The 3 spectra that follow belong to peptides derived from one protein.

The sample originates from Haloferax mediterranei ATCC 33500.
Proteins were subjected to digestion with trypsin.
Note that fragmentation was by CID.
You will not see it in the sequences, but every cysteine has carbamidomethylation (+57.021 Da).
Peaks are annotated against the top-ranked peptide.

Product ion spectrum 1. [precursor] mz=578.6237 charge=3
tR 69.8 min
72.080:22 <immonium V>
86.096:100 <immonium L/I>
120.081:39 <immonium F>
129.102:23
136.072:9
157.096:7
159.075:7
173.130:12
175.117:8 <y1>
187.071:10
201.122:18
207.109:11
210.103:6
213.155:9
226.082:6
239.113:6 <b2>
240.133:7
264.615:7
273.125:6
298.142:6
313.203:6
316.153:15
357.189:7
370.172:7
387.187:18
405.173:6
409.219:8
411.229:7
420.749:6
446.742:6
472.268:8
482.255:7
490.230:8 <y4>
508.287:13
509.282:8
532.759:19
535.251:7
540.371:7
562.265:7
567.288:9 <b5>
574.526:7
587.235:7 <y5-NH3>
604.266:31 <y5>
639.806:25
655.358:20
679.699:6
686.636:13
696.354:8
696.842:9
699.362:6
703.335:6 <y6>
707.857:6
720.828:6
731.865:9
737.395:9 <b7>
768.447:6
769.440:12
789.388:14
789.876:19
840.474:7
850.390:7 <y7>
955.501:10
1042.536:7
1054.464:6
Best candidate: THTQVIGFFVNEADR
Confidence: 0.95
Probably co-isolated: LSDALFVYAR, charge 2, m/z 577.82; its peaks: b2 201.122, b4 387.187, y3 409.219, y4 508.287, y5 655.358

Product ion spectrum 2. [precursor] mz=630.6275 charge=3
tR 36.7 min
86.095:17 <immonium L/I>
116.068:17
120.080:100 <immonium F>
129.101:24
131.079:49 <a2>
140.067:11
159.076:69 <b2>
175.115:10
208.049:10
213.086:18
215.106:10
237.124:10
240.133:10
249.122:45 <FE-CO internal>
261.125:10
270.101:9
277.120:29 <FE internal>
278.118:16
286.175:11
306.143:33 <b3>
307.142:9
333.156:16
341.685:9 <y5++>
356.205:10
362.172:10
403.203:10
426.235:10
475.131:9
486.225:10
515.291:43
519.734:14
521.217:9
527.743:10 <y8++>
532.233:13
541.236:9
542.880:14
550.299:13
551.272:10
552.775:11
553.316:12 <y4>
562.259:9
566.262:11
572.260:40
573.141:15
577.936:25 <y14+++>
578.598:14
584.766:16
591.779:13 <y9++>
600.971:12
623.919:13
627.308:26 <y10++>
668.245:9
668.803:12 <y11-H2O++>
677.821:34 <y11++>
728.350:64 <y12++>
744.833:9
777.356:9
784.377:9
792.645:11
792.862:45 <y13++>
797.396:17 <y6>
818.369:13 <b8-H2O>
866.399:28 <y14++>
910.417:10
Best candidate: SAFETTAQQEDEHLQR
Confidence: 0.99

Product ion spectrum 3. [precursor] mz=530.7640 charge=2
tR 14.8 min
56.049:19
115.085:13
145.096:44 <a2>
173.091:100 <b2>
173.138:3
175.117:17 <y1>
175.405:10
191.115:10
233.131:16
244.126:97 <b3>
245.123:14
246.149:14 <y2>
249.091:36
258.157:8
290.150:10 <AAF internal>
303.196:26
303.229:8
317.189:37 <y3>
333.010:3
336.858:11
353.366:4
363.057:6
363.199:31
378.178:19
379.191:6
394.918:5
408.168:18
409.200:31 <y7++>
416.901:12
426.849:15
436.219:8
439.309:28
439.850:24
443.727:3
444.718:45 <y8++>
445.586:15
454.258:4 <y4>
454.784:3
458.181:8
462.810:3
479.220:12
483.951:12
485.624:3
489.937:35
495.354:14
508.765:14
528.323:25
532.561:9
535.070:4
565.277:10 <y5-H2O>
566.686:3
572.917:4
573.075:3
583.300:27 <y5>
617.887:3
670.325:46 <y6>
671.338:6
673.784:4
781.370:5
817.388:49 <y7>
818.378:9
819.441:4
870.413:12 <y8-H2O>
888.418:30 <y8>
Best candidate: TAAFSEHAAR
Confidence: 0.99

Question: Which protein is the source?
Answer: Rubrerythrin family protein (HFX_1549, I3R4U6).

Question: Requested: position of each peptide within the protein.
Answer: TAAFSEHAAR (43-52), SAFETTAQQEDEHLQR (69-84), THTQVIGFFVNEADR (130-144).

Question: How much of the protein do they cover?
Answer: 19% of the sequence (41 out of 211 residues).